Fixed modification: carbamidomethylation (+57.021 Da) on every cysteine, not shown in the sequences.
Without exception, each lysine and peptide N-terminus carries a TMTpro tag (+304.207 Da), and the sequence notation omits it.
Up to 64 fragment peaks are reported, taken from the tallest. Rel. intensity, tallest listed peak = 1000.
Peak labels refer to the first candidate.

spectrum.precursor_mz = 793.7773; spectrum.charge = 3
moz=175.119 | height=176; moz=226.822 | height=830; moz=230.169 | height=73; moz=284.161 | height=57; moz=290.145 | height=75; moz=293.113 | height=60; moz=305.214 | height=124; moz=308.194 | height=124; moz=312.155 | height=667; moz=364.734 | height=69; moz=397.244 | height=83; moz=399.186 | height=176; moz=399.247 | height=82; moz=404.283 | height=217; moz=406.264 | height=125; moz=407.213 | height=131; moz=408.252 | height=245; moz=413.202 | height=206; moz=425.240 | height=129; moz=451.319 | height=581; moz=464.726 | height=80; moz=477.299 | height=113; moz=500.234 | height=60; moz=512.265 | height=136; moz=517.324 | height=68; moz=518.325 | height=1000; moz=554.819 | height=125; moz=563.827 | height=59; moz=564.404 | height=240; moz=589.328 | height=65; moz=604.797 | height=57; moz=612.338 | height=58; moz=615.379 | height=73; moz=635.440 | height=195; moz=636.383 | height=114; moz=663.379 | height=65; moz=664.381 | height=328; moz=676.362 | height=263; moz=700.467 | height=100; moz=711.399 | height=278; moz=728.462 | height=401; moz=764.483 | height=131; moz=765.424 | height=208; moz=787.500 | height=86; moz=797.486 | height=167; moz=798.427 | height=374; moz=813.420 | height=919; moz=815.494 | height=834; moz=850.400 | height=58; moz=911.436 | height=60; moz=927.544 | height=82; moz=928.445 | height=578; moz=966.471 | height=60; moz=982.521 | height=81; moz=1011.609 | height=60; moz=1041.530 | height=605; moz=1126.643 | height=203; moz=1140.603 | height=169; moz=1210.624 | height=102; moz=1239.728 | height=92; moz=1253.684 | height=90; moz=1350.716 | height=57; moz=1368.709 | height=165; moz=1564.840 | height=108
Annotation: y1 175.119 | int(SPV) 284.161 | y2 290.145 | cleaved tag 305.214 | int(PVD) 312.155 | int(LSPV) 397.244 | int(SPVD) 399.186 | b1 404.283 | y7++ 407.213 | int(PVDL) 425.240 | y8++ 464.726 | y9-H2O++ 512.265 | b2 518.325 | y5 589.328 | b3 615.379 | y6 676.362 | a4 700.467 | b4 728.462 | a5 787.500 | b5-H2O 797.486 | y7 813.420 | b5 815.494 | y8 928.445 | b7 1011.609 | y9 1041.530 | b8 1126.643 | y10 1140.603 | b9 1239.728 | y11 1253.684 | y12 1368.709 | y14 1564.840
Top candidate: VNPLSPVDLVIDHSVTVDR
How sure: 99%
Modifications: only the fixed ones
Calculated monoisotopic mass: 2378.3130 Da
Intensity explained: 60%
Neutral mass: 2378.310 Da
Order taken from the database: P6-V7, V15-V17

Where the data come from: The protease used was trypsin. The instrument in this experiment was Orbitrap Fusion Lumos.